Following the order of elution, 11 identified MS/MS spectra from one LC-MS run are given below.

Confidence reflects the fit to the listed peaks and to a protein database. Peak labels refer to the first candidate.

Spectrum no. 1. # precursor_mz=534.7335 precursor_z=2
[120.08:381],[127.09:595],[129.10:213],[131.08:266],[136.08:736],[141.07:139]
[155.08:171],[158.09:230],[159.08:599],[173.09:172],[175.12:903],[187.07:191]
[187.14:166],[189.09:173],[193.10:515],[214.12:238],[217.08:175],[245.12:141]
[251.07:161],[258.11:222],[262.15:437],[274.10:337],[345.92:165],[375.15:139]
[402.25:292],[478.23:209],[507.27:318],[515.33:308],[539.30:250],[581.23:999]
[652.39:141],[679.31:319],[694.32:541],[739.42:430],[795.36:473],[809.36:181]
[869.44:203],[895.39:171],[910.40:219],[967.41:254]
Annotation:
- y5, 581.23
- y1, 175.12
- b2, 159.08
- y6, 694.32
- y7, 795.36
- y2, 262.15
- b3, 274.10
- a2, 131.08
- y9, 967.41
- y1-NH3, 158.09
- y8, 910.40
- y4, 478.23
- int. DT, 217.08
- int. DT-CO, 189.09
- y2-NH3, 245.12
- b4, 375.15
- b2-H2O, 141.07
Proposed sequence: TGDTLCSESR - highly likely

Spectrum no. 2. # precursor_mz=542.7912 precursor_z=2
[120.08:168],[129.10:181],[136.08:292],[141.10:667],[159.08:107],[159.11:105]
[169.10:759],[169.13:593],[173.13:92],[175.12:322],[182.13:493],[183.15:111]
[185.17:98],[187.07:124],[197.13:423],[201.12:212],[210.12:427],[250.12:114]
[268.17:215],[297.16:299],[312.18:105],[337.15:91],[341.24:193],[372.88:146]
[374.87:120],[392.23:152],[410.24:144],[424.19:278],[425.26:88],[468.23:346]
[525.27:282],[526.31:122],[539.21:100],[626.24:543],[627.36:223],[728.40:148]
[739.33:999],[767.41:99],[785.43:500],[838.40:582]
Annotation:
- y7, 785.43
- y1, 175.12
- y5, 627.36
- y6, 728.40
- b2, 187.07
- y4, 526.31
- a2, 159.08
- y2, 312.18
- y7-H2O, 767.41
- y3, 425.26
Proposed sequence: ADLGTTTLHR - almost certain

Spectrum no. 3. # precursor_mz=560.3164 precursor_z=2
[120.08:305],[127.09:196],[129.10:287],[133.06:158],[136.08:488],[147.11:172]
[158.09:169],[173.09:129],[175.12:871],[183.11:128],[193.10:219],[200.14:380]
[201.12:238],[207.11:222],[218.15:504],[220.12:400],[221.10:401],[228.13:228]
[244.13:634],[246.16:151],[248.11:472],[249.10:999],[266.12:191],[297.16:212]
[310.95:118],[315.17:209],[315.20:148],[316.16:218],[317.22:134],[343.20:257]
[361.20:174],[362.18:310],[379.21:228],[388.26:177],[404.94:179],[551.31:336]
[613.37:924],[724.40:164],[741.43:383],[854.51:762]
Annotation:
- b2-NH3, 249.10
- y5, 613.37
- y1, 175.12
- y7, 854.51
- b2-H2O, 248.11
- y6, 741.43
- precursor-H2O^2+, 551.31
- b3-NH3, 362.18
- b3, 379.21
- b2, 266.12
- b3-H2O, 361.20
- y1-NH3, 158.09
- y6-NH3, 724.40
Proposed sequence: QHLQPVLER - almost certain

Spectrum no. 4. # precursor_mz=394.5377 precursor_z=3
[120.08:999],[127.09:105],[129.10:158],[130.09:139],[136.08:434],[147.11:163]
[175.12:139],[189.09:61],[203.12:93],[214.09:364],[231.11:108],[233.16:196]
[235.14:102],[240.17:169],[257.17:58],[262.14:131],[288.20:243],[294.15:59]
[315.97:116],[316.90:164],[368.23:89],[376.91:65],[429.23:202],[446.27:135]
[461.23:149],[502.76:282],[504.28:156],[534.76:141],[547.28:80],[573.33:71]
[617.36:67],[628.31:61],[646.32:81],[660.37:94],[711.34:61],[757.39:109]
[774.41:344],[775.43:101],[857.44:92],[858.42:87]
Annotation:
- imm F, 120.08
- y6, 774.41
- y8-CH4SO^2+, 502.76
- y7-CH4SO^2+, 429.23
- a2, 233.16
- y1, 147.11
- y1-H2O, 129.10
- y7^2+, 461.23
- y8^2+, 534.76
- y1-NH3, 130.09
- y2, 262.14
- y6-NH3, 757.39
- y5, 660.37
- y7-CH4SO, 857.44
- y4, 547.28
Proposed sequence: LFM(ox)NLREDK - almost certain

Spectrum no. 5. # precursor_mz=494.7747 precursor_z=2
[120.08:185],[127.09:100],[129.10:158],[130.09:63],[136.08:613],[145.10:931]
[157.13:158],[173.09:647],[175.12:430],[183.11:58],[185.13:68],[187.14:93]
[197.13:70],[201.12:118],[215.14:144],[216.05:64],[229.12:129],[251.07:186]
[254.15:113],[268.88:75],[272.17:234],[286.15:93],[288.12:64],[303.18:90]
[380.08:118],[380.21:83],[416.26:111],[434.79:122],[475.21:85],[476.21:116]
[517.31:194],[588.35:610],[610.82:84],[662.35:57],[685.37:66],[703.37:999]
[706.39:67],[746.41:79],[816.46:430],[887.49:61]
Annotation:
- y6, 703.37
- a2, 145.10
- b2, 173.09
- y5, 588.35
- y1, 175.12
- y7, 816.46
- y4, 517.31
- int. AI-CO, 157.13
- int. TL, 215.14
- int. ID, 229.12
- int. ID-CO, 201.12
- y3, 416.26
- int. TL-CO, 187.14
- y2-NH3, 286.15
- y2, 303.18
- int. TL-H2O, 197.13
- int. AI, 185.13
- y6-H2O, 685.37
- int. DAT, 288.12
- y8, 887.49
Proposed sequence: TAIDATLQR - almost certain

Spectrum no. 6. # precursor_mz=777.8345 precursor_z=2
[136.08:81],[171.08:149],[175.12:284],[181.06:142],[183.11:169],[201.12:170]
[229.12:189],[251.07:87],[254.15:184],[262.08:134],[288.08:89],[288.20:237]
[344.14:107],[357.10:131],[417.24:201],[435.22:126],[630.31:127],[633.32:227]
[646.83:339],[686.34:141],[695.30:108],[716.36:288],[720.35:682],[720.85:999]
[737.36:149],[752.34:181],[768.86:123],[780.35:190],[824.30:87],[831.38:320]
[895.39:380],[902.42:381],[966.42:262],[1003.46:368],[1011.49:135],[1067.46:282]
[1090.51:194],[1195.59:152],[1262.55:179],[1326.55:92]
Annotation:
- y8-CH4SO, 902.42
- y7, 895.39
- y7-CH4SO, 831.38
- y6-CH4SO, 716.36
- y1, 175.12
- y9, 1067.46
- y8, 966.42
- y2, 288.20
- y5, 633.32
- y3, 417.24
- y10-CH4SO, 1090.51
- y6, 780.35
- b2, 229.12
- y12-CH4SO, 1262.55
- a2, 201.12
- b3, 344.14
- y12, 1326.55
- int. DDG, 288.08
Proposed sequence: LDDGSTADM(ox)TDELR - almost certain

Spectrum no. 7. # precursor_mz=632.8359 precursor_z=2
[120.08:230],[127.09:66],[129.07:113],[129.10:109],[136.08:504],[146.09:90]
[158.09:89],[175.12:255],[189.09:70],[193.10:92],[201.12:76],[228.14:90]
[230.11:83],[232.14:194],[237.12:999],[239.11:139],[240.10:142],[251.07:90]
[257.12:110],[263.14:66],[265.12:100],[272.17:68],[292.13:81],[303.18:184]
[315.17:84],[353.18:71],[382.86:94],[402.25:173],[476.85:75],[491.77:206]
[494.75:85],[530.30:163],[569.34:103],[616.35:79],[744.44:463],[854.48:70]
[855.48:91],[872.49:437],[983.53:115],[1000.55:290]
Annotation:
- a2, 237.12
- imm Y, 136.08
- y7, 744.44
- y8, 872.49
- y9, 1000.55
- y1, 175.12
- y9-H2O^2+, 491.77
- y2, 232.14
- y3, 303.18
- y4, 402.25
- y5, 530.30
- y9-NH3, 983.53
- int. AG, 129.07
- int. QQ, 257.12
- b2, 265.12
- int. QV, 228.14
- y1-NH3, 158.09
- int. TQ, 230.11
- int. YQ, 292.13
- y8-H2O, 854.48
Proposed sequence: TYQQITQVAGR - almost certain

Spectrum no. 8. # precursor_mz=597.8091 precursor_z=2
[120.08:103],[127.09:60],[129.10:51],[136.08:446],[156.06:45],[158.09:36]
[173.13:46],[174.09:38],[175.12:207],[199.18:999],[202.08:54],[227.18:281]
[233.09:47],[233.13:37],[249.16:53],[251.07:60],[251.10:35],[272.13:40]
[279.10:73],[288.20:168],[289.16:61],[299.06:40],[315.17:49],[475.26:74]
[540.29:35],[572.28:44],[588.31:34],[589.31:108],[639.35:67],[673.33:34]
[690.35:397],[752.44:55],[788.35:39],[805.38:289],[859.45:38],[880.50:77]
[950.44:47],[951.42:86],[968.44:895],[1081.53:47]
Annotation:
- a2, 199.18
- y8, 968.44
- imm Y, 136.08
- y6, 690.35
- y7, 805.38
- b2, 227.18
- y1, 175.12
- y5, 589.31
- y8-NH3, 951.42
- y4, 475.26
- int. YD, 279.10
- y2, 289.16
- y9, 1081.53
- y8-H2O, 950.44
- y5-NH3, 572.28
- y2-NH3, 272.13
- y7-NH3, 788.35
- y1-NH3, 158.09
- int. YD-CO, 251.10
- y6-NH3, 673.33
Proposed sequence: LIYDTNSVNR - almost certain
Probable second peptide in the scan: NSIQIVHDIR (2+, m/z 597.83): b2 202.08, y2 288.20, b3 315.17, y4 540.29, y5 639.35, y6 752.44, y7 880.50

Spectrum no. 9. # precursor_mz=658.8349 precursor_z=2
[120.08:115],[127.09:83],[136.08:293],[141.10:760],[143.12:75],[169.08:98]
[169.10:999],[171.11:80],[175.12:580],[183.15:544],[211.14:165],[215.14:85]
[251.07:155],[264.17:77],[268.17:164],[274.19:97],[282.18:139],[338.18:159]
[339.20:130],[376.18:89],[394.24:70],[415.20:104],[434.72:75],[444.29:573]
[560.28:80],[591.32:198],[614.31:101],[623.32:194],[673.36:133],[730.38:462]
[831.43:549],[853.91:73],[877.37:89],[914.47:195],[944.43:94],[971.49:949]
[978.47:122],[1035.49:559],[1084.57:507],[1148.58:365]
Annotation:
- b2, 169.10
- y10-CH4SO, 971.49
- a2, 141.10
- y1, 175.12
- y4, 444.29
- y10, 1035.49
- y8, 831.43
- int. PL-CO, 183.15
- y7, 730.38
- y11, 1148.58
- y12-CH4SO^2+, 591.32
- y9-CH4SO, 914.47
- y12^2+, 623.32
- int. PL, 211.14
- int. PLG, 268.17
- b3, 282.18
- y6, 673.36
- b4, 339.20
- y9, 978.47
- int. PLGM(ox), 415.20
- y12-H2O^2+, 614.31
- y2, 274.19
- int. LG, 171.11
- b3-H2O, 264.17
- int. LG-CO, 143.12
Proposed sequence: APLGM(ox)TGNDGIVR - almost certain

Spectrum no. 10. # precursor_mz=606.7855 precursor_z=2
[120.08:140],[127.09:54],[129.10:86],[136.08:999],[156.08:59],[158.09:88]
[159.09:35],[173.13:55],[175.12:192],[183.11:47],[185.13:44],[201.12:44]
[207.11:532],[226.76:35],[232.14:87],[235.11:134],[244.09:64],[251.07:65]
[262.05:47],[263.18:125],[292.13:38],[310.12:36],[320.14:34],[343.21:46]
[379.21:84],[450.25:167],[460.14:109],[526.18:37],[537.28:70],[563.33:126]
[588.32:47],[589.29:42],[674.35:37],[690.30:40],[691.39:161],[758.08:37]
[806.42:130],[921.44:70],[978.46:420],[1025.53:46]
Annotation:
- imm Y, 136.08
- a2, 207.11
- y9, 978.46
- y1, 175.12
- y4, 450.25
- y6, 691.39
- imm F, 120.08
- b2, 235.11
- y7, 806.42
- y5, 563.33
- y1-NH3, 158.09
- y2, 232.14
- y3, 379.21
- y8, 921.44
- int. DQ, 244.09
- int. LA, 185.13
- b3, 292.13
Proposed sequence: AYGDDQLAFGR - almost certain

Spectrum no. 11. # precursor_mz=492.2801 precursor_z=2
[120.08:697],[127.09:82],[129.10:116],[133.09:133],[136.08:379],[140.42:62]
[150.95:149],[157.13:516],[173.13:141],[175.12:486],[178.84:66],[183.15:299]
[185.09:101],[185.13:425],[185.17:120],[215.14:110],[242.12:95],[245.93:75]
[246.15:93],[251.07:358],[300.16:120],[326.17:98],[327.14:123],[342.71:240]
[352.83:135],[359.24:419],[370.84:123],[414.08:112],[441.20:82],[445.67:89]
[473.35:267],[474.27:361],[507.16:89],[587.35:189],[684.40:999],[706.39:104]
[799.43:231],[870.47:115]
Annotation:
- y6, 684.40
- a2, 157.13
- y1, 175.12
- b2, 185.13
- y3, 359.24
- y4, 474.27
- y6^2+, 342.71
- y7, 799.43
- y5, 587.35
- b3, 300.16
- y8, 870.47
- int. DPI, 326.17
- y2, 246.15
Proposed sequence: LADPIDIAR - almost certain

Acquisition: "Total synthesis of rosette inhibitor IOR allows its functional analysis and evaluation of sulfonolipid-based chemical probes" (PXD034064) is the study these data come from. The study examines the function and protein binding partners of the bacterial sulfonolipid IOR-1A, an inhibitor of rosette formation in the choanoflagellate Salpingoeca rosetta. Synthetic photoaffinity IOR probes were applied to live cells or lysates of S. rosetta and of the bacteria Algoriphagus machipongonensis and Echinicola pacifica. After UV crosslinking, probe-bound proteins were enriched and identified by chemical proteomics. The sample was digested using trypsin.